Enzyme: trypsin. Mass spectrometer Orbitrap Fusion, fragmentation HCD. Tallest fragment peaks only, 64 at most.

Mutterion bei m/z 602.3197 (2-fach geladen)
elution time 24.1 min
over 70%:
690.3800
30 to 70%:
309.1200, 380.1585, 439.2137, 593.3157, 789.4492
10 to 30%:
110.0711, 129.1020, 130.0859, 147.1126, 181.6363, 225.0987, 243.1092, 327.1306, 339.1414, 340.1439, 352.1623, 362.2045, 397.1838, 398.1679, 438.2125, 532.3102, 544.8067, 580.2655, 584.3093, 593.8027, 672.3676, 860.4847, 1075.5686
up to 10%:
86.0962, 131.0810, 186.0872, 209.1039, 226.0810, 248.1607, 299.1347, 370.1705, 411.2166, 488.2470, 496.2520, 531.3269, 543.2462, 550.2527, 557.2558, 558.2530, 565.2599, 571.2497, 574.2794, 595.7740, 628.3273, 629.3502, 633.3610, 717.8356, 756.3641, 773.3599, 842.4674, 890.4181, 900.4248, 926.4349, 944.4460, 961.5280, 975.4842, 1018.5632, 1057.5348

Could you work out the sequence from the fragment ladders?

The precursor appears at m/z 602.3197 with charge 2+; its neutral mass is 1202.625 Da.

From a start of water plus a proton (19.018), the y ions read from the C-terminal end:
y1 147.1126: +128.0948 = K
y2 248.1607: +101.0481 = T
y3 362.2045: +114.0438 = N
y5 532.3102: +170.1057 = a gap consistent with A + V, or G + L/I
y6 633.3610: +101.0508 = T
y7 690.3800: +57.0190 = G
y8 789.4492: +99.0692 = V
y9 860.4847: +71.0355 = A
y10 961.5280: +101.0433 = T
y11 1018.5632: +57.0352 = G
y12 1075.5686: +57.0054 = G
Remainder from the last y ion to MH+: 128.06 = Q

b series | from N-terminus | start H+ (1.007):
b2 186.0872: +185.0799 = a gap consistent with A + N, or G + Q
b3 243.1092: +57.0220 = G
b? 1057.5348: +814.4256 = a gap, left open
Difference between MH+ less water and the last b ion: 128.09 = K

Combined: QGGTAVGT[170.1057 Da]NTK. These steps give only the mass of each gap.

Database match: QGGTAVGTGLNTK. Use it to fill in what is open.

GL weighs 170.106, for the gap of 170.1057.
Peptide mass: 1202.626 Da (calculated).

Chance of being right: 99%
Assignments: 86.10 imm. L/I, 129.10 y1-H2O, 130.09 y1-NH3, 147.11 y1, 186.09 b2, 225.10 b3-H2O, 226.08 b3-NH3, 243.11 b3, 248.16 y2, 327.13 b4-NH3, 362.20 y3, 397.18 b5-H2O, 398.17 b5-NH3, 496.25 b6-H2O, 532.31 y5, 593.32 p-H2O²⁺, 593.80 p-NH3²⁺, 633.36 y6, 672.37 y7-H2O, 690.38 y7, 789.45 y8, 842.47 y9-H2O, 860.48 y9, 961.53 y10, 1018.56 y11, 1057.53 b12, 1075.57 y12